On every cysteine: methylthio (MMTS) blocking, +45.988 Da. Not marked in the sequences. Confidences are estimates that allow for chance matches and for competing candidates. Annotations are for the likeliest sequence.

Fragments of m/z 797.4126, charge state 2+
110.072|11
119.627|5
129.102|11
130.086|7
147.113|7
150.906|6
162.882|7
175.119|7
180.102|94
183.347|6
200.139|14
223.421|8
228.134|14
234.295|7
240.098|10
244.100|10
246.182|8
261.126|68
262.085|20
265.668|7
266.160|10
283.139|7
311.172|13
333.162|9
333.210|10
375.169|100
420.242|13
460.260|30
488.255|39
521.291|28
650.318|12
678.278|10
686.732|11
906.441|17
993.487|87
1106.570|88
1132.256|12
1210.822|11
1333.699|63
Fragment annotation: y1 +K 147.113, y2 +V 246.182, y3 +S 333.210, y4 +S 420.242, y5 +T 521.291, y8 +QQE 906.441, y9 +S 993.487, y10 +L 1106.570, y12 +NI 1333.699, b2 +IM(+15.99) 261.126, b3 +N 375.169, b4 +I 488.255, y1-H2O 129.102, y1-NH3 130.086, b3-CH4SO 311.172, a4 460.260, int NI-CO 200.139, int NI 228.134, int M(+15.99)N 262.085
Best match: IM(+15.99)NILSQQETSSVK
ID confidence: 99%
PTMs: oxidation on M2
Calculated monoisotopic mass: 1592.8080 Da
Share of listed intensity explained: 71%
Bonds covered: 10 of 13
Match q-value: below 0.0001
Taxon: Diaphorina citri
Observed mass: 1592.811 Da
Order not shown by the fragments: I1-M2, Q7-E9

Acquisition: Derived from Diaphorina citri. The digest was prepared with trypsin. Data acquired on Q Exactive.